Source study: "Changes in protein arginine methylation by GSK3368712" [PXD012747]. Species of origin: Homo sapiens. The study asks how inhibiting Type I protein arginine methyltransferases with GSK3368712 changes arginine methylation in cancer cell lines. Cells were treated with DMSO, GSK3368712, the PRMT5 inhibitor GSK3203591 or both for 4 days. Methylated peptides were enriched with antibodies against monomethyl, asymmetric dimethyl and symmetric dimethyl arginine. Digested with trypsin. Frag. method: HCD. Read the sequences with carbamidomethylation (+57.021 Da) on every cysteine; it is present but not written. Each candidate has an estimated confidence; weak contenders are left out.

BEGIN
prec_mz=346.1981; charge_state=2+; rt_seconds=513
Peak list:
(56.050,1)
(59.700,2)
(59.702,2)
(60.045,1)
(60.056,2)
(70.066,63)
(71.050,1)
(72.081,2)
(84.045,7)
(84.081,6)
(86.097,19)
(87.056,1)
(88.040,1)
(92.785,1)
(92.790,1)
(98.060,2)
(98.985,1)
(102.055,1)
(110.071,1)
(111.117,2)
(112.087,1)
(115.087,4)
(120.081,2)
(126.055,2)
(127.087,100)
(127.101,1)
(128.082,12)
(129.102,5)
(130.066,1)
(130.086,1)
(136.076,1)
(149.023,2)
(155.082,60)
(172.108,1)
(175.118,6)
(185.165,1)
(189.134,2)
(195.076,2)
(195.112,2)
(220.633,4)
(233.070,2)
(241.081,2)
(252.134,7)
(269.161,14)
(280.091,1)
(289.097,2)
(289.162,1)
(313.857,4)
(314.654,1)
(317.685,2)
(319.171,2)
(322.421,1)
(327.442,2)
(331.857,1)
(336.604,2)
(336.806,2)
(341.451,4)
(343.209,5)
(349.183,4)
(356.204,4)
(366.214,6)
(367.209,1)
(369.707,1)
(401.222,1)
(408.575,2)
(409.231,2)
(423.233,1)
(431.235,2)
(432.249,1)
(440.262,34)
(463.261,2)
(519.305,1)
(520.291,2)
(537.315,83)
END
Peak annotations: 175.118 y1 +R | 343.209 y3 +AP | 440.262 y4 +P | 220.633 y4 2+ | 537.315 y5 +P | 269.161 y5 2+ | 317.685 y6 2+ +P | 155.082 b2 +GP | 252.134 b3 +P | 349.183 b4 +P | 423.233 y4-NH3 | 520.291 y5-NH3 | 127.087 a2 | 195.112 int(PP) | 70.066 Imm-P | 112.087 Imm-R-NH3
Matches: {"GPPPAPR": "speculative", "GPPPPGR[Methyl]": "speculative"}
The fragments do not clearly separate these candidates.